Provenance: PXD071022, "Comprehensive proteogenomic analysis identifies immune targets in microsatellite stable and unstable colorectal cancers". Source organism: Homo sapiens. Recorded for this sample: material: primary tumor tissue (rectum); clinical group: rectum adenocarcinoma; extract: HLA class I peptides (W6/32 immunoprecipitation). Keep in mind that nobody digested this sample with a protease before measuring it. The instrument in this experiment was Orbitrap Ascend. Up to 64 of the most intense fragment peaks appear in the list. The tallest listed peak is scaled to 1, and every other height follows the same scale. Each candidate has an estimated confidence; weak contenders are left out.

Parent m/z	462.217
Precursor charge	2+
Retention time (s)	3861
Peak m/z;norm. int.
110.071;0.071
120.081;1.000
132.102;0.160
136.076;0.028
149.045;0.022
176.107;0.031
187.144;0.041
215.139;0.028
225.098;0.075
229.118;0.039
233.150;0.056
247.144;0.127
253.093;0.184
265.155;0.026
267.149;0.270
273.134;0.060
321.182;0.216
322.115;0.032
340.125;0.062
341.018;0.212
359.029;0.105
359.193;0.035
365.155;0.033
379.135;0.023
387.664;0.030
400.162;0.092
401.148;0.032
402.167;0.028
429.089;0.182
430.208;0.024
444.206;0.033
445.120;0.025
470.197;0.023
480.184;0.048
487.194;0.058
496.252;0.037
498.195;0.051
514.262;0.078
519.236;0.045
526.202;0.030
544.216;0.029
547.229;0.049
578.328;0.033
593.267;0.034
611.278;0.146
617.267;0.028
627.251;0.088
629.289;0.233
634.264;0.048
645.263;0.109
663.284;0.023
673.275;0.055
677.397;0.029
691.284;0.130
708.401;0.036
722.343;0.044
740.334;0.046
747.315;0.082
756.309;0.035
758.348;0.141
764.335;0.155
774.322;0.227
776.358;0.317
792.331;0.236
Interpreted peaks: y1+ +L 132.102; y2+ +T 233.150; y5+ +HSG 514.262; y6+ +D 629.289; y7+ +F 776.358; b4+ 547.229; b5+ +S 634.264; b6+ +G 691.284; b7+ +T 792.331; y2-H2O+ 215.139; y4-H2O+ 359.193; y5-H2O+ 496.252; y6-H2O+ 611.278; y7-H2O+ 758.348; b6-H2O+ 673.275; b7-H2O+ 774.322; b7-H2O++ 387.664; a2+ 267.149; a4+ 519.236; a6+ 663.284; a7+ 764.335; internal HS 225.098; internal DH 253.093; internal DHS-H2O 322.115; internal DHS 340.125; internal FDH 400.162; internal FDHS 487.194; imm(H) 110.071; imm(F) 120.081
Top candidate: FFDHSGTL (secure, 99%)
Modified residues: none | Elemental formula: C43H58N10O13 | Calculated mass: 922.4185 Da | Explained intensity: 67% | Cleavages seen: 7 of 7 | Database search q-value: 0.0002 | Protein: Signal peptidase complex subunit 2 (SPCS2, Q15005) | Location: 196-203 | Protein's organism: Homo sapiens